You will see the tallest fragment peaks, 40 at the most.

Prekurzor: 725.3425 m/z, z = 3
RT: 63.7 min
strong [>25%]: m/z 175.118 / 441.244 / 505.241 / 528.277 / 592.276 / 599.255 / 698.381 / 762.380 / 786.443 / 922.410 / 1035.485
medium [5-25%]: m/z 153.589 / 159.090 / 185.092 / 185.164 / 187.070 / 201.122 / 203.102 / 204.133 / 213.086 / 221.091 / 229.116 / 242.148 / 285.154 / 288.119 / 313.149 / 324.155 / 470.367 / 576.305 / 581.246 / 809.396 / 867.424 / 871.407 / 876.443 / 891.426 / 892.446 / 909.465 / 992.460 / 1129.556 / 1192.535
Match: WSHTSPPEIFTEGISPGM[Oxidation]GK (highly likely, 90%)
Elemental formula: C97H144N24O31S; Explained intensity: 65%; Backbone bonds with an ion: 9 of 19; Organism: Nitrospira moscoviensis
Interpreted peaks: 159.090 = imm. W; 185.092 = int. SP; 187.070 = int. EG; 201.122 = int. IS; 204.133 = y(2); 288.119 = int. TEG; 324.155 = int. PPE; 441.244 = y(5)-CH4SO; 505.241 = y(5); 528.277 = y(6)-CH4SO; 581.246 = b(5)-H2O; 592.276 = y(6); 599.255 = b(5); 698.381 = y(8)-CH4SO; 762.380 = y(8); 891.426 = y(9); 922.410 = b(8); 992.460 = y(10); 1035.485 = b(9)

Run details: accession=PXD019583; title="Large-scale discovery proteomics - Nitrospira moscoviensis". The sample under study is from Nitrospira moscoviensis. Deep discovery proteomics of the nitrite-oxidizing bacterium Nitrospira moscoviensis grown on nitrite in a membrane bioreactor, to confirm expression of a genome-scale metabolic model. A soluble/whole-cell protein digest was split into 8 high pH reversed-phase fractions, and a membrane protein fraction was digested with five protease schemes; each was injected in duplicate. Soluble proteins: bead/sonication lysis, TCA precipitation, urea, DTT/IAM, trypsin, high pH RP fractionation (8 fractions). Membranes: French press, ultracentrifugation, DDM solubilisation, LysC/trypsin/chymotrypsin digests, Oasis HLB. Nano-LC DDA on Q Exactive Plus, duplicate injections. Sample conditions: run type: fraction series; strain: M-1; genome: NZ_CP011801.1; material: cells; medium: NOB mineral salts medium with nitrite; setting: membrane bioreactor, steady state; extract: soluble protein fraction, high pH reversed-phase fractionated; fraction: high pH fraction 6. Protein digestion was performed with trypsin.